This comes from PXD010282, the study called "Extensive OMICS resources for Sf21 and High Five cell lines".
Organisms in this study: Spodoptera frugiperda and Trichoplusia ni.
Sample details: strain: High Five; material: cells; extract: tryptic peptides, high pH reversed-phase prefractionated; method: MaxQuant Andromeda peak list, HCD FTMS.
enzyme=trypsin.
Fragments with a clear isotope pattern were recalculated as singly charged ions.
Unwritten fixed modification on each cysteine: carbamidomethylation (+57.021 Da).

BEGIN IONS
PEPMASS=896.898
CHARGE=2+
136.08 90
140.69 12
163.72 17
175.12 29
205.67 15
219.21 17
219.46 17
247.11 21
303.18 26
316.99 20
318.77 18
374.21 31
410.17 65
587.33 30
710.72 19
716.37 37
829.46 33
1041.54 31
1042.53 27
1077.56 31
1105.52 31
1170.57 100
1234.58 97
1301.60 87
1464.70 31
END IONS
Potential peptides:
#1 YTYMEEM(ox)LENVAGAR [99%]
Chemical formula: C76H117N19O27S2 | Calculated mass: 1791.7808 Da | Explained intensity: 66% | Backbone bonds with an ion: 8 of 14 | Residues whose order the peaks leave open: Y1-M4, E6-M7, N10-V11, G13-A14
Peak identities:
- imm Y, 136.08
- y1, 175.12
- b2-H2O, 247.11
- y3, 303.18
- y4, 374.21
- b3-H2O, 410.17
- y6, 587.33
- y7, 716.37
- y8, 829.46
- y10-CH4SO, 1041.54
- y10, 1105.52
- y11-CH4SO, 1170.57
- y11, 1234.58